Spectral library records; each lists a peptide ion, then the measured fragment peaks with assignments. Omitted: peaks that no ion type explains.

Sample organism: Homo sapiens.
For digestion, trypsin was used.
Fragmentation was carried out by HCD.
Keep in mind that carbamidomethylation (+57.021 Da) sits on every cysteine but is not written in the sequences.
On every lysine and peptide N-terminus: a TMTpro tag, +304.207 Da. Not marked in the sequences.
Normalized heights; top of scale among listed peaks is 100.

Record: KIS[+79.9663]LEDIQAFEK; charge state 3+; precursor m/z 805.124
120.080; 14.76 imm F
305.213; 15.38 tag ion
369.261; 7.58 b_1++
425.803; 6.92 b_2++
451.318; 35.27 y_1
460.313; 9.47 b_3-H3PO4++
516.855; 7.32 b_4-H3PO4++
580.361; 22.45 y_2
630.362; 3.33 b_5++
638.890; 46.45 b_6-H3PO4++
687.878; 12.57 b_6++
695.432; 15.11 b_7-H3PO4++
727.428; 30.50 y_3
737.513; 7.94 b_1
744.418; 5.02 b_7++
759.459; 21.20 b_8-H3PO4++
772.462; 50.89 precursor-H3PO4+++
772.796; 100.00 precursor-H3PO4+++ 13C
794.978; 11.03 b_9-H3PO4++
795.481; 12.40 b_9-H3PO4++ 13C
798.465; 28.09 y_4
808.450; 6.42 b_8++
843.967; 5.57 b_9++
850.598; 3.30 b_2
868.513; 3.19 b_10-H3PO4++
909.498; 5.47 y_5-NH3
926.523; 13.34 y_5
1039.608; 12.14 y_6
1154.635; 4.37 y_7
1276.773; 7.32 b_6-H3PO4
1283.676; 3.33 y_8
Estimated probability: 99%